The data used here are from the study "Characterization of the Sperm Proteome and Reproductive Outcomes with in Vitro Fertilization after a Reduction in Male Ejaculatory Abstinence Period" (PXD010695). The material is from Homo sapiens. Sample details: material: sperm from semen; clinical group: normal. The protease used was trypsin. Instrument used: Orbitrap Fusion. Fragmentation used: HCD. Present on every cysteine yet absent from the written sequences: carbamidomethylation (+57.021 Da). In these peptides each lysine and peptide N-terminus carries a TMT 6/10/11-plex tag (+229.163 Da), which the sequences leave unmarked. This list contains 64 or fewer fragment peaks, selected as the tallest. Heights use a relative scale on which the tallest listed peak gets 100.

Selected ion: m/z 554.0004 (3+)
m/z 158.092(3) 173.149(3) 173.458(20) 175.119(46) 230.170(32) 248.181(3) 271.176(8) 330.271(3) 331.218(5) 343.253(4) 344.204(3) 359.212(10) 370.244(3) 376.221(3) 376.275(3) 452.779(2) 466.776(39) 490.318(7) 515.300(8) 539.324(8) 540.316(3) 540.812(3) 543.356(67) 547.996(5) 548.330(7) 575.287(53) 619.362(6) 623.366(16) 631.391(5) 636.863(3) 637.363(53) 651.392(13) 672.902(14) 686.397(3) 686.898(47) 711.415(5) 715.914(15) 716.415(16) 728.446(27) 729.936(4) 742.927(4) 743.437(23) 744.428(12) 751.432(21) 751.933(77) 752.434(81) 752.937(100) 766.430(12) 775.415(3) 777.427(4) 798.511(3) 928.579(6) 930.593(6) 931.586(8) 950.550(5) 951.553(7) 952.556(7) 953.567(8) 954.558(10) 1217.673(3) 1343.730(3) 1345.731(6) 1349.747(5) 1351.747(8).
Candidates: {"ETDKPPFVIR": "99%"}
Molecular formula: C71[13C]8H128N16[15N]2O20
Precursor error: +1.9 ppm
Explained intensity: 46%
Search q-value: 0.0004
Measured neutral mass: 1658.979 Da
Peak assignments: {"158.092": "y1-NH3", "175.119": "y1", "230.170": "cleaved tag", "271.176": "y2-NH3", "331.218": "a1", "359.212": "b1", "370.244": "y3-NH3", "466.776": "b4++", "515.300": "b5++", "543.356": "y7++", "547.996": "precursor-H2O+++", "548.330": "precursor-H2O+++ isotope", "575.287": "b3", "631.391": "y5", "637.363": "b7++", "651.392": "y9++", "686.898": "b8++", "711.415": "y6-NH3", "728.446": "y6", "743.437": "b9++"}